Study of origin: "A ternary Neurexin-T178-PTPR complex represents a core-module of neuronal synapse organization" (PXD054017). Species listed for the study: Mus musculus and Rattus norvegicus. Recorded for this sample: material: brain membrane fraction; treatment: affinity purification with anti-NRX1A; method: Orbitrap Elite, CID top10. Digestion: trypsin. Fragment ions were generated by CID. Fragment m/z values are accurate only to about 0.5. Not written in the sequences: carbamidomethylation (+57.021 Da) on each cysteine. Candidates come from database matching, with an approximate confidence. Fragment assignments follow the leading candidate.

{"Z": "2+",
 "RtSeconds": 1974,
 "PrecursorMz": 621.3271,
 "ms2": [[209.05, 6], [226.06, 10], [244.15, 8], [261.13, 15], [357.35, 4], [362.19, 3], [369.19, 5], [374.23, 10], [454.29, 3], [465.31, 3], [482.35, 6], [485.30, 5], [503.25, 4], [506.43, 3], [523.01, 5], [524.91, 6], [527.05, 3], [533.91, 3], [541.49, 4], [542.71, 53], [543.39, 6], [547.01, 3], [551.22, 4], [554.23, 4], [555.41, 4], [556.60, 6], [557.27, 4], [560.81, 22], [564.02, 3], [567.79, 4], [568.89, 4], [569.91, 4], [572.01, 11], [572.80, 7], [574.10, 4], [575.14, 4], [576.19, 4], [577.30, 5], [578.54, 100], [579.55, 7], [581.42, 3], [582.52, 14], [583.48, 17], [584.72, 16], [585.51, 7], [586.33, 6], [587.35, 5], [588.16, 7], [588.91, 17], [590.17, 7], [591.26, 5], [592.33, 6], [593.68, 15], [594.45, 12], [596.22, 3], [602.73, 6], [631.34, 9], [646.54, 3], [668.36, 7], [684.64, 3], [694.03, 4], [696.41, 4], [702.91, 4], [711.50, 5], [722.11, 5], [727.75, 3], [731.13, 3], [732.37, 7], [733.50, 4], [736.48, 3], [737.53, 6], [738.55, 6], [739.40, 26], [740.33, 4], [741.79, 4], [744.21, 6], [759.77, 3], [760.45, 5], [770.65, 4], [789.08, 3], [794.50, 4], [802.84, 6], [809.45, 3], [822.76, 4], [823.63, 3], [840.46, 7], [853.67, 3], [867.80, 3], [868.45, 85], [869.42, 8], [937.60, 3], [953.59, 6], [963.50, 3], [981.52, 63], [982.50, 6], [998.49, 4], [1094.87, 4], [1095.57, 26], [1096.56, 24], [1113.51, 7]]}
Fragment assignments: 261.13 is y2 +NK; 374.23 is y3 +I; 503.25 is y4 +E; 631.34 is y6 +GA; 760.45 is y7 +E; 369.19 is b3 +[Gln->pyro-Glu]-QTR; 482.35 is b4 +L; 668.36 is b6 +EG; 739.40 is b7 +A; 868.45 is b8 +E; 981.52 is b9 +I; 1095.57 is b10 +N; 244.15 is y2-NH3; 485.30 is y4-H2O; 465.31 is b4-NH3; 963.50 is b9-H2O; 454.29 is a4; 740.33 is b7 isotope; 869.42 is b8 isotope; 982.50 is b9 isotope
Interpretation: [Gln->pyro-Glu]-QTRLEGAEINK 0.99
PTMs: cyclisation to pyroglutamate on the N-terminus
Calculated mass: 1240.6412 Da
Mass error: -1.2 ppm
Explained intensity: 33%
Neutral mass: 1240.640 Da